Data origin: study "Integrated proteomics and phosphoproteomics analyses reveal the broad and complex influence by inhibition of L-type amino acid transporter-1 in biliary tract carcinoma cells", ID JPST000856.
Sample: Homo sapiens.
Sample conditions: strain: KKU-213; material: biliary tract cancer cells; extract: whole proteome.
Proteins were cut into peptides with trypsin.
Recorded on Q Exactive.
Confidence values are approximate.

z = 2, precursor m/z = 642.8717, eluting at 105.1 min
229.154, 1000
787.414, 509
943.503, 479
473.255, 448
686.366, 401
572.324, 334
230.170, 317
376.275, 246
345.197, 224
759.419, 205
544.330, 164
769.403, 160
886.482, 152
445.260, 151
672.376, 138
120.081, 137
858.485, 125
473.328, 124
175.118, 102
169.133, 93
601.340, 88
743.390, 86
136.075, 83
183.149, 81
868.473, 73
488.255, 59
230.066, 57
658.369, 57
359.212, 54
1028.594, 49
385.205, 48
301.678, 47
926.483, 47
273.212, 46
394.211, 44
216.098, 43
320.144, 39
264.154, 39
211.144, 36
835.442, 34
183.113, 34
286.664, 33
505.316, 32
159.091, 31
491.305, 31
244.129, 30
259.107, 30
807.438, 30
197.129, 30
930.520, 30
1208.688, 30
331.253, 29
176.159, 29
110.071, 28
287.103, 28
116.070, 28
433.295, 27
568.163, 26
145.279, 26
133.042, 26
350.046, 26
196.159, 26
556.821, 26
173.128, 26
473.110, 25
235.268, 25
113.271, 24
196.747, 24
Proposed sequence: (+229.16)-DQVNTVGIPI
Reliability: confident
Mass error: +0.0 ppm
Backbone bonds with an ion: 8 of 9
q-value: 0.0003
Measured neutral mass: 1283.729 Da
Annotated peaks: 211.144 is y2-H2O, 216.098 is internal-NT, 229.154 is y2, 230.170 is cleaved tag, 345.197 is b1, 445.260 is a2, 473.255 is b2, 544.330 is a3, 572.324 is b3, 658.369 is a4, 686.366 is b4, 759.419 is a5, 769.403 is b5-H2O, 787.414 is b5, 858.485 is a6, 868.473 is b6-H2O, 886.482 is b6, 926.483 is b7-NH3, 943.503 is b7